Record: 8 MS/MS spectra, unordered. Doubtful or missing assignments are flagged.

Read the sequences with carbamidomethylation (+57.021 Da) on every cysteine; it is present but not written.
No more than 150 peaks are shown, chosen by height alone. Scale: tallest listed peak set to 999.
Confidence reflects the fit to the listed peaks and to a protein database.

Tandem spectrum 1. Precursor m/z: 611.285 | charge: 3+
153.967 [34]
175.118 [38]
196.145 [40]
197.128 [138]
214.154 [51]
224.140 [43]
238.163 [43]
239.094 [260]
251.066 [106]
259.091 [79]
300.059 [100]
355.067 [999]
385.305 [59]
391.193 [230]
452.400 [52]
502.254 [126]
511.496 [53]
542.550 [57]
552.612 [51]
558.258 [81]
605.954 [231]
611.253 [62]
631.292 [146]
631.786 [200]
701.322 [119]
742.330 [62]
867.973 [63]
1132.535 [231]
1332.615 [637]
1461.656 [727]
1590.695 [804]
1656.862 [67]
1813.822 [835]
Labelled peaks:
mz,ion
175.12,y1 +R
502.25,y9(2+)
1132.54,y10 +E
631.29,y11(2+) +E
1332.62,y12 +A
1461.66,y13 +E
1590.70,y14 +E
558.26,y10-NH3(2+)
224.14,b2-H2O
214.15,a2
259.09,EE internal
Call: QLEEAEEEAQRAN(deam)ASR (0.55); or QLEEAEEEAQ(deam)RANASR (0.30)
The fragments leave the site open.
Protein: Myosin-9 (MYH9, P35579)
Observed mass: 1830.833 Da

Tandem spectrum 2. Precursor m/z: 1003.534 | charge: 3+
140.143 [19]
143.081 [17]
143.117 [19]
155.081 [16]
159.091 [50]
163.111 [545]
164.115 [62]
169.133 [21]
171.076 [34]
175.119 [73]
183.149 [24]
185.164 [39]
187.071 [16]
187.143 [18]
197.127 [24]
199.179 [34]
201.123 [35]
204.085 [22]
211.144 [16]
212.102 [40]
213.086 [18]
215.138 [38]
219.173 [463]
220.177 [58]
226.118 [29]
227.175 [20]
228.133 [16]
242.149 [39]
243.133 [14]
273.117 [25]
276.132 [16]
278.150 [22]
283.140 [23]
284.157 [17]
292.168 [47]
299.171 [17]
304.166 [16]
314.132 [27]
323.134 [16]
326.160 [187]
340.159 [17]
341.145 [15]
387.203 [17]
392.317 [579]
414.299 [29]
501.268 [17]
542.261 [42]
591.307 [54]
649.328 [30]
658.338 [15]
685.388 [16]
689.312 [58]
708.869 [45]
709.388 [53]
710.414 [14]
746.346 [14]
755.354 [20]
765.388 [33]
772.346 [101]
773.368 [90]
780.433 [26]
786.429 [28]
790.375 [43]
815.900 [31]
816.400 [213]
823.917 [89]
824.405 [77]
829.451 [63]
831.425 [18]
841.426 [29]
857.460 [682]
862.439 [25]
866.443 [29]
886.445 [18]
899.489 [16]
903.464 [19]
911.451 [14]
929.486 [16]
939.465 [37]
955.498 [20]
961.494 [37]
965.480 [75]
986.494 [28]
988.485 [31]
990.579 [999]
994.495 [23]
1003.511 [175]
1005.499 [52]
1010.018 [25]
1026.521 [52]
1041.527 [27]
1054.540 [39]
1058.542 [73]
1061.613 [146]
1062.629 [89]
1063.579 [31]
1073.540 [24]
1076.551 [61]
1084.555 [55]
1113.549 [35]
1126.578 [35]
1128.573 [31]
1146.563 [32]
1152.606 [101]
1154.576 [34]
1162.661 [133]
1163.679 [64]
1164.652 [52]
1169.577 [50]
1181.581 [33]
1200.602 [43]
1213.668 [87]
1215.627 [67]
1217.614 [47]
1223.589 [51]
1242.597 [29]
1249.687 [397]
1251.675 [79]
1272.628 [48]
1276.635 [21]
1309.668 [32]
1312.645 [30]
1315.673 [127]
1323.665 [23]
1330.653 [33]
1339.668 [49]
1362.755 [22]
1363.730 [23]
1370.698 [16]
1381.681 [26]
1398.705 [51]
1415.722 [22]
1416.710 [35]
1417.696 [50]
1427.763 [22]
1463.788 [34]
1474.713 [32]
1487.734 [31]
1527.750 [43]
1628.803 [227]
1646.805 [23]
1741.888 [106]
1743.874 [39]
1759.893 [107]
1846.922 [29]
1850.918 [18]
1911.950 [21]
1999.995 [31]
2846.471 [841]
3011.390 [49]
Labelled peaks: no ion series assigned
Call: unknown
Observed mass: 3007.580 Da

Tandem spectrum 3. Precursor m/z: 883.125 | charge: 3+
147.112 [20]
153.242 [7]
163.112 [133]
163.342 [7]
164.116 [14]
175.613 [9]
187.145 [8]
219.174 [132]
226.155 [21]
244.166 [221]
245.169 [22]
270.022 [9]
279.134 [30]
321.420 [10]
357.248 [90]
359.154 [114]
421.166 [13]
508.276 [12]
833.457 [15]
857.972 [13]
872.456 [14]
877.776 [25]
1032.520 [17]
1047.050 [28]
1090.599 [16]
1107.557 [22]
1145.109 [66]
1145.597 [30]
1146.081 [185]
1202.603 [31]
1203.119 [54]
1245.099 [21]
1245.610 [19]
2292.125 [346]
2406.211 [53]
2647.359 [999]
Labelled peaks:
mz,ion
147.11,y1 +K
244.17,y2 +P
357.25,y3 +I
1090.60,y9
1047.05,y18(2+)
1145.11,y20(2+) +PV
359.15,b3 +KDD
1202.60,b21(2+)
226.16,y2-H2O
2647.36,precursor
245.17,y2 M+1
Call: KDDPVTNLNNAFEVAEK(me)YLDIPK (0.20); or KDDPVTNLNNAFEVAE(me)KYLDIPK (0.10); or KDDPVTNLNNAFEVAEKYLD(me)IPK (0.05)
The fragments leave the site open.
Observed mass: 2646.353 Da

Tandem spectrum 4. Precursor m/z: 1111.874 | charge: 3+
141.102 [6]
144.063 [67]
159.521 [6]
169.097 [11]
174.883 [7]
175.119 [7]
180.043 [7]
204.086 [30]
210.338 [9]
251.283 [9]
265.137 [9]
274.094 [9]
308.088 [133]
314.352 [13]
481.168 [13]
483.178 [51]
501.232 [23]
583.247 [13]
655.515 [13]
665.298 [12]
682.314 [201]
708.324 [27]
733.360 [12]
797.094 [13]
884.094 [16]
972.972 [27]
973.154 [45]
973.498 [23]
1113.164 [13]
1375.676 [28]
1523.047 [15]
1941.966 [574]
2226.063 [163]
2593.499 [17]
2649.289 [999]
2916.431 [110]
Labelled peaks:
mz,ion
175.12,y1 +R
1941.97,y18
2649.29,y25
2916.43,y28 +PAV
583.25,b7
682.31,b8 +V
141.10,PA-CO internal
169.10,PA internal
Call: GGQGDPAVPAQQPADPSTPERQSSPSGSEQLVR as its M+3 isotope (0.60)
Observed mass: 3332.600 Da (M+3 peak)

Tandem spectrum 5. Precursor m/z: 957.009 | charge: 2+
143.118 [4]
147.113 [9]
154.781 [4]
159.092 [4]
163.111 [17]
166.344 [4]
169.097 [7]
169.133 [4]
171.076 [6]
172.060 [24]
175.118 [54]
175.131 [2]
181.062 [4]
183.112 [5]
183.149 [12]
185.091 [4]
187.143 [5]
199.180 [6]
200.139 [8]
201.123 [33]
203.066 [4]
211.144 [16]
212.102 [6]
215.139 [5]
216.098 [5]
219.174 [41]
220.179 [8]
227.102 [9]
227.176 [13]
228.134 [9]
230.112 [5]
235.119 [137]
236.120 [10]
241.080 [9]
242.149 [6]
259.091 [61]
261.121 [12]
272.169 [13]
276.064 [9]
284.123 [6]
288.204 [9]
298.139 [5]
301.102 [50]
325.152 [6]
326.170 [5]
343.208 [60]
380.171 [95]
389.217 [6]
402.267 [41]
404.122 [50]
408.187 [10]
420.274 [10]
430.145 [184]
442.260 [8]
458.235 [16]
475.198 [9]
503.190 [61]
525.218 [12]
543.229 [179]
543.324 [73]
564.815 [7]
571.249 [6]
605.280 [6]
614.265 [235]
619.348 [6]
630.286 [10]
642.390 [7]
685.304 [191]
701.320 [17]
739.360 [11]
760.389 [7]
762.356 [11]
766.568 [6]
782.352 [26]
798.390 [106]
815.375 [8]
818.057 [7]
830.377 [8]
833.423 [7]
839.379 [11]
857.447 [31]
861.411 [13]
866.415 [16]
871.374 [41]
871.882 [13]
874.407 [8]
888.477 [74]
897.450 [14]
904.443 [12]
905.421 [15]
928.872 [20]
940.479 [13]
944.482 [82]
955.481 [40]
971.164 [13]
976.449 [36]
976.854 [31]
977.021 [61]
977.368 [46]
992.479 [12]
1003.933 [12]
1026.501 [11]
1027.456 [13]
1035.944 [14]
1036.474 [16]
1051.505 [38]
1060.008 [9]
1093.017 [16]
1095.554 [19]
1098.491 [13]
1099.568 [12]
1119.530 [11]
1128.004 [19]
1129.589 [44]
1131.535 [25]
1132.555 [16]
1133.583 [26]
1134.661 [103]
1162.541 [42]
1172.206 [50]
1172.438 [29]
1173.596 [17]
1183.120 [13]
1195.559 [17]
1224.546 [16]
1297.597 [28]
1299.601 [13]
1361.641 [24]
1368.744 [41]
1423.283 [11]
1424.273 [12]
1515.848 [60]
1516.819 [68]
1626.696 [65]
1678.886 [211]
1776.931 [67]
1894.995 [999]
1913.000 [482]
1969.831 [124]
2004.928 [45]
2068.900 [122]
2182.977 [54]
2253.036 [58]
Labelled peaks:
mz,ion
175.12,y1 +R
1134.66,y9
1368.74,y11 +YA
1515.85,y12 +F
1678.89,y13 +Y
888.48,y14(2+) +P
235.12,b2 +HP
1132.56,b9
380.17,b3-H2O
1913.00,precursor
236.12,b2 M+1
Call: HPYFYAPE(me)LLFFAKR (0.25); or HPYFYAPELLFFAK(me)R (0.15)
The fragments leave the site open.
Observed mass: 1912.003 Da

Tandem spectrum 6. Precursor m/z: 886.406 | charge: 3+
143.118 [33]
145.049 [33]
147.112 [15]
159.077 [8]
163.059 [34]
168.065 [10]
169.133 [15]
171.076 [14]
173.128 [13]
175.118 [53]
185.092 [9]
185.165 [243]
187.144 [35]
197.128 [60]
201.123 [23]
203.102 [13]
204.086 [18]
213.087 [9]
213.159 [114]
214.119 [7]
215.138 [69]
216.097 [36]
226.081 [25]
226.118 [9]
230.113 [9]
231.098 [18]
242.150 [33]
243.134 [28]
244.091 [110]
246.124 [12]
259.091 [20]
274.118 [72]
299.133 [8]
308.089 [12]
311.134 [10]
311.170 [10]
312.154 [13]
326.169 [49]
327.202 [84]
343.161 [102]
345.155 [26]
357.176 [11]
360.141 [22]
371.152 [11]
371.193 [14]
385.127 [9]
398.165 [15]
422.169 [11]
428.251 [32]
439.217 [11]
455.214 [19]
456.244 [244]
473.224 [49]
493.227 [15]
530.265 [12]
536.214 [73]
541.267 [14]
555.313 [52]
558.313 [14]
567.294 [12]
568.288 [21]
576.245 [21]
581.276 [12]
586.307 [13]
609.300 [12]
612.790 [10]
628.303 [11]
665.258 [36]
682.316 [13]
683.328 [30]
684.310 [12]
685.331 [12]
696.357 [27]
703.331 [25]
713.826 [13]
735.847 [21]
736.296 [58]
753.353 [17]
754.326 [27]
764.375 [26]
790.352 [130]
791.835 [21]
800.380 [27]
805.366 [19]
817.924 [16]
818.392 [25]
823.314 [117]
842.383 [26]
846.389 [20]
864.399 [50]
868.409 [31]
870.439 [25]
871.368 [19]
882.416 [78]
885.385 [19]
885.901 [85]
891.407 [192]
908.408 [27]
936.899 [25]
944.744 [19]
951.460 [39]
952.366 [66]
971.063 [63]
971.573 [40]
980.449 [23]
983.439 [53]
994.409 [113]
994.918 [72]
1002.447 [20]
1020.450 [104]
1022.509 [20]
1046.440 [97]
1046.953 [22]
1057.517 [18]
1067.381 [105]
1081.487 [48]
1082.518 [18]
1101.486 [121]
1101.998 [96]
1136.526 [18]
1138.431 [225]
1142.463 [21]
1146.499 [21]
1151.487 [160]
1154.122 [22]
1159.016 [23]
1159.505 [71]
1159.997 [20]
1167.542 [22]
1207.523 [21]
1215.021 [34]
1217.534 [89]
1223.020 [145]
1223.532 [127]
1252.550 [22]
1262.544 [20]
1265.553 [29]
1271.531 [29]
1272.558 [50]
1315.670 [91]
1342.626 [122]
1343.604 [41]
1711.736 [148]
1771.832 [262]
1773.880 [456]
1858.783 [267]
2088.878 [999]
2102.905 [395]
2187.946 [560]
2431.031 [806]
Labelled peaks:
mz,ion
147.11,y1 +K
422.17,y3 +CD
536.21,y4 +N
665.26,y5 +E
736.30,y6 +A
823.31,y7 +S
952.37,y8 +E
1067.38,y9 +D
1138.43,y10 +A
1711.74,y15
1858.78,y16 +F
2102.91,y18 +TE(me)
1101.49,y19(2+) +V
1223.02,y21(2+) +NE
1272.56,y22(2+) +V
213.16,b2 +LV
327.20,b3 +N
456.24,b4 +E
555.31,b5 +V
360.14,y6-NH3(2+)
439.22,b4-NH3
185.17,a2
428.25,a4
343.16,VNE internal
473.22,EVTE(me) internal
1223.53,y21(2+) M+1
Call: LVNEVTE(me)FAK(me)TCVADESAENCDK (0.80)
Observed mass: 2656.196 Da

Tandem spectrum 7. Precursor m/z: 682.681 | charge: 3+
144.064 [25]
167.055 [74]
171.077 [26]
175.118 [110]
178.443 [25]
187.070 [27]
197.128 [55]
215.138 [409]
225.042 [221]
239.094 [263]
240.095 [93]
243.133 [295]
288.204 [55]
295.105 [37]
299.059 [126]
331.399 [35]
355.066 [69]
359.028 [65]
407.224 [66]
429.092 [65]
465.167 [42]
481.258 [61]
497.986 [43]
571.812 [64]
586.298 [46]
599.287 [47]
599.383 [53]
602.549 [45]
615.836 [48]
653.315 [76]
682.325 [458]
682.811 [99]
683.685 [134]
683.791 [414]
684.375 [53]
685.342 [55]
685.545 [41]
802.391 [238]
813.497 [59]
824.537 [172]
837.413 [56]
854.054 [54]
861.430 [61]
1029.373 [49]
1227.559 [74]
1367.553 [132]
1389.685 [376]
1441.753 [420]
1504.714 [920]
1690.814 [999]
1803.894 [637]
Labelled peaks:
mz,ion
175.12,y1 +R
288.20,y2 +L
813.50,y7
571.81,y10(2+) +TNN
1389.69,y12 +CS
1504.71,y13 +D
802.39,y14(2+) +V
1690.81,y15 +S
1803.89,y16 +L
243.13,b2 +EI
215.14,a2
Call: EILSVDCSTNNPSQAK(me)LR (0.80)
Observed mass: 2045.021 Da

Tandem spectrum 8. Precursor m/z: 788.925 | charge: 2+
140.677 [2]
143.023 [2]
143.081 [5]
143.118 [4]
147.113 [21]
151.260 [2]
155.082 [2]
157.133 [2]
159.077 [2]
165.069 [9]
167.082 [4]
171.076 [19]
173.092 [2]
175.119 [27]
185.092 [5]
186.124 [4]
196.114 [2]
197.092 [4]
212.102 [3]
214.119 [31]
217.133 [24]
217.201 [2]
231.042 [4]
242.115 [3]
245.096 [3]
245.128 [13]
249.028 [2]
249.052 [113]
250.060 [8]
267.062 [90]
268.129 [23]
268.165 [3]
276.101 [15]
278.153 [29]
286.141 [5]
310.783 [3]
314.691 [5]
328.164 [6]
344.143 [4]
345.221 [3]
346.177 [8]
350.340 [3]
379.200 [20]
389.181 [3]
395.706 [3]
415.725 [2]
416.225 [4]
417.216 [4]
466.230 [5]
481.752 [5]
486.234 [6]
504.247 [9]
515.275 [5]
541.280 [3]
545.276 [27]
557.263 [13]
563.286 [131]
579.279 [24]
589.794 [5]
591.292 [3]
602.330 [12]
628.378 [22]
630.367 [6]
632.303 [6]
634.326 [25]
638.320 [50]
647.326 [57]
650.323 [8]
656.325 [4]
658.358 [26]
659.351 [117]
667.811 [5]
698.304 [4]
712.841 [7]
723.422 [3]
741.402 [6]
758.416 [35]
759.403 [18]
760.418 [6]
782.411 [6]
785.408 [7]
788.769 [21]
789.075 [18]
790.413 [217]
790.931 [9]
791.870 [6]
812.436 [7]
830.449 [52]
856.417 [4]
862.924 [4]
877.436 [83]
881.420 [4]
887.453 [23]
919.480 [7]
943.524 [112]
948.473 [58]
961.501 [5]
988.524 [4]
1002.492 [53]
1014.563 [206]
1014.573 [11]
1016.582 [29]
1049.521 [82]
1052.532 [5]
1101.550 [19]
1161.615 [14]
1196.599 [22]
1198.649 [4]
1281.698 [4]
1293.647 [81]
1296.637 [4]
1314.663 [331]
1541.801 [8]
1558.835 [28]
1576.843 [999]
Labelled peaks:
mz,ion
147.11,y1 +K
278.15,y2 +M
379.20,y3 +T
466.23,y4 +S
563.29,y5 +P
634.33,y6 +A
919.48,y9 +TAL
1161.62,y11 +EI
545.28,b4
658.36,b5 +I
759.40,b6 +T
830.45,b7 +A
415.73,b7(2+)
943.52,b8 +L
1014.56,b9 +A
1198.65,b11 +PS
741.40,b6-H2O
812.44,b7-H2O
1281.70,b12-H2O
630.37,a5
1576.84,precursor
268.13,PST-H2O internal
286.14,PST internal
Call: MQK(me2)EITALAPSTMK (0.85)
Theoretical neutral mass: 1575.8364 Da
Intensity explained: 47%
Observed mass: 1575.835 Da

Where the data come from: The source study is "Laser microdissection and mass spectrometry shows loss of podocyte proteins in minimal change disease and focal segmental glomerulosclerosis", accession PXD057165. This sample is of Homo sapiens origin. The digestion used trypsin. The instrument was Q Exactive.